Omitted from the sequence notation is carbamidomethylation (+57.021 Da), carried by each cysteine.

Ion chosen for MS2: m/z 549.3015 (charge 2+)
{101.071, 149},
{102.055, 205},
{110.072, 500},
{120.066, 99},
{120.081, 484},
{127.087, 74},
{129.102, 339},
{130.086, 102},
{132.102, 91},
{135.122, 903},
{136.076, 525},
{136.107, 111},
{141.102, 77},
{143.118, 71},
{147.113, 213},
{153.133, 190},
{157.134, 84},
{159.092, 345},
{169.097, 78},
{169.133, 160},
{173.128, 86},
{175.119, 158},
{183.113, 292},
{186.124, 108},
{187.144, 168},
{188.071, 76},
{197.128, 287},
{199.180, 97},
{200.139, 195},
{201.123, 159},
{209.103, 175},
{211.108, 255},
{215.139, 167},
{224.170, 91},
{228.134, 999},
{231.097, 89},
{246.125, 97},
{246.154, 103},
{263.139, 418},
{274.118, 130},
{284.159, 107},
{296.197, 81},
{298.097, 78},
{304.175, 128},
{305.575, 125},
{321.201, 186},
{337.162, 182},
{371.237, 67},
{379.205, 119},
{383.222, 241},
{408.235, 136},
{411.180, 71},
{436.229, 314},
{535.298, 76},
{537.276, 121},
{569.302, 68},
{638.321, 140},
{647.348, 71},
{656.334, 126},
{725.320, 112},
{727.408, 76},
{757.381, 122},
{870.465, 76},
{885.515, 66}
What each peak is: {"120.066": "y1 +T", "383.222": "y3 +K[+6.0201]E", "569.302": "y4 +W", "656.334": "y5 +S", "757.381": "y6 +T", "870.465": "y7 +L", "228.134": "b2 +LN", "102.055": "y1-H2O", "231.097": "y2-H2O", "638.321": "y5-H2O", "211.108": "b2-NH3", "200.139": "a2", "408.235": "int SWK[+6.0201]", "537.276": "int SWK[+6.0201]E", "159.092": "W immonium"}
ID: LNLTSWK[+6.0201]ET (almost certain)
Mods: a heavy SILAC label on K7
Formula: C43[13C]6H78N12O16
Theoretical neutral mass: 1096.5860 Da
Precursor mass error: +2.2 ppm
Bonds covered: 6 of 8
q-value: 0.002
Neutral mass: 1096.588 Da

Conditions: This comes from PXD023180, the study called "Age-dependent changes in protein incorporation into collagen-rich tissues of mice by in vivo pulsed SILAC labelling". In terms of species, the sample is from Mus musculus. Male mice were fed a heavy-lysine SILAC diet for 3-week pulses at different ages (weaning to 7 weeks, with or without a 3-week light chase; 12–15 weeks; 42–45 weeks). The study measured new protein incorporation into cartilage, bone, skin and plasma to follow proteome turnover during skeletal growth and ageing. Experimental condition: treatment: pulsed SILAC heavy lysine diet. The protease used was trypsin. Fragmentation was carried out by HCD.